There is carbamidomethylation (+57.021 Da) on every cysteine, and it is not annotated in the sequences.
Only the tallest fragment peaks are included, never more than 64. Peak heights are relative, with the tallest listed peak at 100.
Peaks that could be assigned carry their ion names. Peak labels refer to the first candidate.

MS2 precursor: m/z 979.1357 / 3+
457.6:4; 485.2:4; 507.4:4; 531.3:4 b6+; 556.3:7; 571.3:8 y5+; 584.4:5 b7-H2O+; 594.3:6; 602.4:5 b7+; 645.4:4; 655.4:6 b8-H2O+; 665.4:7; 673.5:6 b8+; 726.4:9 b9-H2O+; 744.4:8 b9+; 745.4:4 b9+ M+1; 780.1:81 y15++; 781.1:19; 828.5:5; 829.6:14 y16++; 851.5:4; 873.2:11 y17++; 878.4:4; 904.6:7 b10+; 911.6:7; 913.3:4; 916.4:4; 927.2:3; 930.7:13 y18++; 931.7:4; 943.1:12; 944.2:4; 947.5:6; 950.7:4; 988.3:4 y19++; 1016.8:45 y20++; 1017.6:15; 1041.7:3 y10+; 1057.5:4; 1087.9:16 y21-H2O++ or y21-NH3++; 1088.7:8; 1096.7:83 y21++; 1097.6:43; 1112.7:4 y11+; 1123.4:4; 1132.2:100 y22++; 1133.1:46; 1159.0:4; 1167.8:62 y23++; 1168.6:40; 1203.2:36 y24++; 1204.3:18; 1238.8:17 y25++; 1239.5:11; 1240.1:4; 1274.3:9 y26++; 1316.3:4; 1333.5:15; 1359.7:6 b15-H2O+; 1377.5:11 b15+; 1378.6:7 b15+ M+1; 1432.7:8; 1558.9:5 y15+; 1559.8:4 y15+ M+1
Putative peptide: GVTMAAAAACGDDSVPGYEAGATLKPVAER
Match confidence: almost certain
Alternatives: nothing close
PTMs: only the fixed ones | Molecular formula: C123H199N35O44S2 | Matched intensity: 64% | Cleavages seen: 15 of 29 | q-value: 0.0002 | Residues the ladder does not order: G1-M4, P16-E19, G21-K25, P26-R30

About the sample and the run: Species of origin: Trypanosoma cruzi Dm28c. Sample details: strain: Dm28c; genotype: wild type. The protease here was trypsin. Instrument for these spectra: LTQ Orbitrap XL ETD. Fragment masses are of low resolution, good to about 0.5 m/z.